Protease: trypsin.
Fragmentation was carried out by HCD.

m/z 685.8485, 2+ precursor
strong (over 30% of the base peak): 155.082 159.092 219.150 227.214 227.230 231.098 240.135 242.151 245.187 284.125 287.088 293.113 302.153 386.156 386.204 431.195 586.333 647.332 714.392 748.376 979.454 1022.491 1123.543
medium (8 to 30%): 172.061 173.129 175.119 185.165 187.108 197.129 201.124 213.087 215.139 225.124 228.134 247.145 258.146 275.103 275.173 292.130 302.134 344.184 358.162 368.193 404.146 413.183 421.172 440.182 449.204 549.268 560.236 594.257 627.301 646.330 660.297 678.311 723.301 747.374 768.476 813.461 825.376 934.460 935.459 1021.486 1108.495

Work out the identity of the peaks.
{"y2 +IL": 245.187, "b3 +GSL": 258.146, "b4 +Q": 386.204, "b5 +Y": 549.268, "b6 +E": 678.311, "b7 +F": 825.376, "b3-H2O": 240.135, "b4-H2O": 368.193, "b6-H2O": 660.297, "b9-H2O": 979.454, "b10-H2O": 1108.495}

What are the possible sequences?
GSLQYEFATEIL (prob. 99%)

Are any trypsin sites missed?
No, none.

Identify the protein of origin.
Vitellogenin 2 (vtg2, Q1MTC4), residues 283 to 294; number of other genes with the same peptide: 4.

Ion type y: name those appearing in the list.
y2.